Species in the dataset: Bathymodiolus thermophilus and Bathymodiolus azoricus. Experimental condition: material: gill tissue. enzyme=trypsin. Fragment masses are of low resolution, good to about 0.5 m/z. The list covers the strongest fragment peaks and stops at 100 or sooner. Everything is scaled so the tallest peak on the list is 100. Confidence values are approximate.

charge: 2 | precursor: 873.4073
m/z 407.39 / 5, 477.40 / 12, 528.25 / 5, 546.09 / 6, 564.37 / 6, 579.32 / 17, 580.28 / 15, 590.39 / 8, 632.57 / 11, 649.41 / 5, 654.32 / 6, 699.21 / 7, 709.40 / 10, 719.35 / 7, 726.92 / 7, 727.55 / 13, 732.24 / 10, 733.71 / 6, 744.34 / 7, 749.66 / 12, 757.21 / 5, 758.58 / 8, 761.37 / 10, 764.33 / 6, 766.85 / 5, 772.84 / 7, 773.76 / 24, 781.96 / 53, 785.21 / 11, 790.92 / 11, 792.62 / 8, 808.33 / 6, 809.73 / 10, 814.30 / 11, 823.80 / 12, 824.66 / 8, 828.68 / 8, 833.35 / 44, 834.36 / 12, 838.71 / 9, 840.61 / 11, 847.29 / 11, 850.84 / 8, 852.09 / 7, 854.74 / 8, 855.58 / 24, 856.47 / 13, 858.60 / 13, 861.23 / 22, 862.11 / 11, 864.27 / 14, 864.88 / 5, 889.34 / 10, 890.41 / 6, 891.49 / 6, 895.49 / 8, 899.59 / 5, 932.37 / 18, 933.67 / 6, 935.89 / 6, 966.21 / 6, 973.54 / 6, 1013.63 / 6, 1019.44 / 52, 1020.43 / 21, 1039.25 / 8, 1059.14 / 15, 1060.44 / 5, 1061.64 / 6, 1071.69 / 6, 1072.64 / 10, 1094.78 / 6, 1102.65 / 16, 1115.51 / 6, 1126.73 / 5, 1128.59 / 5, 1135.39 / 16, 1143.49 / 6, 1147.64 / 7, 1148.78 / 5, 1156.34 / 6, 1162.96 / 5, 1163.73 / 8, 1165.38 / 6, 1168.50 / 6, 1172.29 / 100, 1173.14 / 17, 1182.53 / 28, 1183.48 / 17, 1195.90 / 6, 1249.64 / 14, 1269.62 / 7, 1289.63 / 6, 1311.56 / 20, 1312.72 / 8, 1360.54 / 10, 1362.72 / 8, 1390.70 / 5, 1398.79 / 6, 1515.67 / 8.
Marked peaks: y5 at 590.39 | y6 +E at 719.35 | y7 +N at 833.35 | y8 +V at 932.37 | y9 +S at 1019.44 | y10 +Y at 1182.53 | y11 +E at 1311.56 | y13 +GF at 1515.67 | y13²⁺ at 758.58 | y14²⁺ +M at 823.80 | b7 at 814.30 | b11 at 1269.62 | b6-H2O at 709.40 | a6 at 699.21 | parent-H2O²⁺ at 864.27 | y7 M+1 at 834.36 | y9 M+1 at 1020.43 | y10 M+1 at 1183.48 | y11 M+1 at 1312.72
Suggested sequence: VMGFEYSVNELENSK (prob. 99%)
Modified residues: none | Mass error: +1.3 ppm | Intensity explained: 27% | Cleavages seen: 10 of 14 | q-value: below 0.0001 | Observed mass: 1744.800 Da | Order taken from the database: G3-F4, E12-K15